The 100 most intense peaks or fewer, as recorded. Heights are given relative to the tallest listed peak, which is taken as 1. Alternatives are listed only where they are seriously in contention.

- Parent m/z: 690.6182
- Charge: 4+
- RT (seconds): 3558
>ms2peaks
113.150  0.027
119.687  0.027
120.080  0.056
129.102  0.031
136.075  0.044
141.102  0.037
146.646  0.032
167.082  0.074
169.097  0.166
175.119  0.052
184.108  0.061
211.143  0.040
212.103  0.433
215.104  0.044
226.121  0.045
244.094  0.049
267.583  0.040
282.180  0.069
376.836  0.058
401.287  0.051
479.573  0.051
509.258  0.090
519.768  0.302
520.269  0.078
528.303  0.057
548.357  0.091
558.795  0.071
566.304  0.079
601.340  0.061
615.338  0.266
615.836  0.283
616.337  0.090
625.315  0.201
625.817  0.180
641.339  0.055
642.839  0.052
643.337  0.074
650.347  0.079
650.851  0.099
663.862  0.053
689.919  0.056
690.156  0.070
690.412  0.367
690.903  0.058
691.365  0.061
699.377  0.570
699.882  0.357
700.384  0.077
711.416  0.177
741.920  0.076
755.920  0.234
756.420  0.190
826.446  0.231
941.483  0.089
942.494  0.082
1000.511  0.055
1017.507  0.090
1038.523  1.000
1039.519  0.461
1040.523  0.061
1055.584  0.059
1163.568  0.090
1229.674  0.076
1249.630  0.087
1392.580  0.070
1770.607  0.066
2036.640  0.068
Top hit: KFRENVQDVLPALPNPDDYFLLR
Confidence: confident
Modified residues: none
Measured neutral mass: 2758.444 Da
Peak labels:
| m/z | ion |
|---|---|
| 120.080 | immonium F |
| 136.075 | immonium Y |
| 141.102 | int. PA-CO |
| 169.097 | int. PA |
| 175.119 | y1 |
| 184.108 | int. PN-CO |
| 211.143 | int. LP |
| 212.103 | int. PN |
| 215.104 | int. DV |
| 244.094 | int. EN |
| 282.180 | int. LPA |
| 401.287 | y3 |
| 509.258 | b8++ |
| 519.768 | y8++ |
| 520.269 | y8++ M+1 |
| 548.357 | y4 |
| 558.795 | b9++ |
| 615.338 | b10++ |
| 615.836 | b10++ M+1 |
| 616.337 | b10++ M+2 |
| 625.315 | y10++ |
| 625.817 | y10++ M+1 |
| 663.862 | b11++ |
| 699.377 | b12++ |
| 699.882 | b12++ M+1 |
| 700.384 | b12++ M+2 |
| 711.416 | y5 |
| 755.920 | b13++ |
| 756.420 | b13++ M+1 |
| 826.446 | y6 |
| 941.483 | y7 |
| 942.494 | y7 M+1 |
| 1017.507 | b8 |
| 1038.523 | y8 |
| 1039.519 | y8 M+1 |
| 1040.523 | y8 M+2 |
| 1229.674 | b10 |
| 1249.630 | y10 |

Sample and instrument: Organism: Homo sapiens. Fragmentation method: HCD.